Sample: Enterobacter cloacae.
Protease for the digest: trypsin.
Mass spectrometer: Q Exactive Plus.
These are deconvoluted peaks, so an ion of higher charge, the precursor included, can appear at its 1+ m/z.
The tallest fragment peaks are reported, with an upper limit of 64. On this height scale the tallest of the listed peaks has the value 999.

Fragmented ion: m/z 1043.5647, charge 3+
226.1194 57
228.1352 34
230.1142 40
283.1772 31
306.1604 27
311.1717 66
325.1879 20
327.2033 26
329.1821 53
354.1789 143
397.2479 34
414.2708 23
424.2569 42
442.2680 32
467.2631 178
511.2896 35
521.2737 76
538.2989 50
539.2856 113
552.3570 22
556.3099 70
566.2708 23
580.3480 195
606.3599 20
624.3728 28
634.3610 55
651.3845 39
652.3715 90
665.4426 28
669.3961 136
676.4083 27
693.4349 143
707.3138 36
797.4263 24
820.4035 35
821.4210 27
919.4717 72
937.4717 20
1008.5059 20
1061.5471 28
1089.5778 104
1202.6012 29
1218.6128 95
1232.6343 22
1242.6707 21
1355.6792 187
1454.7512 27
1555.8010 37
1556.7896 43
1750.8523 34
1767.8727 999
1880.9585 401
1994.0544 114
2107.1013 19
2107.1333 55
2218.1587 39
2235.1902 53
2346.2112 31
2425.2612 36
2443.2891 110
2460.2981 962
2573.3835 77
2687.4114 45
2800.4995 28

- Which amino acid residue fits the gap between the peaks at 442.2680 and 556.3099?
  Observed difference: 114.0419. Matching residue: asparagine (N). Residue mass: 114.0429.

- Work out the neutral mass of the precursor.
  From (m/z − 1.00728) × 3 we get 3127.672 Da.

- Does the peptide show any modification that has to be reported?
  Negative.

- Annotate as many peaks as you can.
  y2 = 306.1604; y6 = 707.3138; y7 = 820.4035; y8 = 919.4717; y10 = 1089.5778; y11 = 1218.6128; y12 = 1355.6792; y13 = 1454.7512; y14 = 1555.8010; y16 = 1767.8727; y17 = 1880.9585; y18 = 1994.0544; y19 = 2107.1333; y20 = 2235.1902; y22 = 2460.2981; y23 = 2573.3835; y24 = 2687.4114; y25 = 2800.4995; b3 = 230.1142; b4 = 329.1821; b5 = 442.2680; b6 = 556.3099; b7 = 669.3961; y16-NH3 = 1750.8523; y20-NH3 = 2218.1587; y21-NH3 = 2346.2112; y22-NH3 = 2443.2891; b4-H2O = 311.1717; b5-H2O = 424.2569; b6-H2O = 538.2989; b6-NH3 = 539.2856; b7-H2O = 651.3845; b7-NH3 = 652.3715; a5 = 414.2708; int. PQ = 226.1194; int. LN = 228.1352; int. NIP = 325.1879; int. VLN = 327.2033; int. PQQ = 354.1789; int. IPQQ = 467.2631; int. PQQLI = 580.3480; int. PQQLIL = 693.4349

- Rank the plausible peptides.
  - AGTVLNIPQQLILPDTVHEGIVINSAEMR | 0.99

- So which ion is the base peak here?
  mz=1767.8727; ion=y16; description=the last 16 residues (PDTVHEGIVINSAEMR), charge 1+

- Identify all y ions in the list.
  y2, y6, y7, y8, y10, y11, y12, y13, y14, y16, y17, y18, y19, y20, y22, y23, y24 and y25.

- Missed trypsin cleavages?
  No missed cleavages.